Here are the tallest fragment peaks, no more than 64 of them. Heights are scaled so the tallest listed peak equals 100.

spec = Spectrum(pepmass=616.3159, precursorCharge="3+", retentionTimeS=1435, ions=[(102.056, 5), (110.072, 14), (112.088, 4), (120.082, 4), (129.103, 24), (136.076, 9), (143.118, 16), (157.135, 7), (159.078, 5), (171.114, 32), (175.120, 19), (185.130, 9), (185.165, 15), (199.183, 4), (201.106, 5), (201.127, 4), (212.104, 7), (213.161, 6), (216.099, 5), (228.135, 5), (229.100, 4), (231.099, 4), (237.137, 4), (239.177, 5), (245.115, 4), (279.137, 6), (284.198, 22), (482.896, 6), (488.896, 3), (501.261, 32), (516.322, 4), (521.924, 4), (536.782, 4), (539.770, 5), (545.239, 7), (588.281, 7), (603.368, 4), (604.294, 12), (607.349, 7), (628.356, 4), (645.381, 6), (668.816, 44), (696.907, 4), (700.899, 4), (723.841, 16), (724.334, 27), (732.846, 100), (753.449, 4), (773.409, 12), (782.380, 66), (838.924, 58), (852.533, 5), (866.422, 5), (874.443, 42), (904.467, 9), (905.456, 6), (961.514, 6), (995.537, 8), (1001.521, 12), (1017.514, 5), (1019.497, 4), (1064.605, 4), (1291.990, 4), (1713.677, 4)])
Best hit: VALVQEESVMREATER - confident, 99%
Modified residues: none
Precursor error: +0.2 ppm
Intensity explained: 65%
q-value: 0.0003
From protein: Aminotransferase (DEACI_0361, A0A8S0XCI3)
Protein's organism: Acididesulfobacillus acetoxydans
Observed mass: 1845.926 Da
Annotation:
  175.120 y1
  539.770 y9(2+)
  604.294 y10(2+)
  668.816 y11(2+)
  732.846 y12(2+)
  782.380 y13(2+)
  521.924 y13(3+)
  838.924 y14(2+)
  874.443 y15(2+)
  171.114 b2
  284.198 b3
  723.841 y12-18(2+)
  724.334 y12-17(2+)
  143.118 a2
  157.135 int AL-28
  185.130 int AL
  185.165 int LV-28
  213.161 int LV
  228.135 int VQ
  231.099 int TE
  102.056 immonium E
  112.088 immonium R-17

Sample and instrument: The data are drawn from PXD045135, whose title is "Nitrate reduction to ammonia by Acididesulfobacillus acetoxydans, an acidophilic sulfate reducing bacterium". The sample under study is from Acididesulfobacillus acetoxydans. Experimental condition: strain: DSM 29876; material: cells; medium: anoxic basal medium with glycerol and yeast extract; time: mid-exponential phase; treatment: sulfate as electron acceptor (20 mM sulfate). The protease used was trypsin. Mass spectrometer: Orbitrap Exploris 480. Fragmentation method: HCD.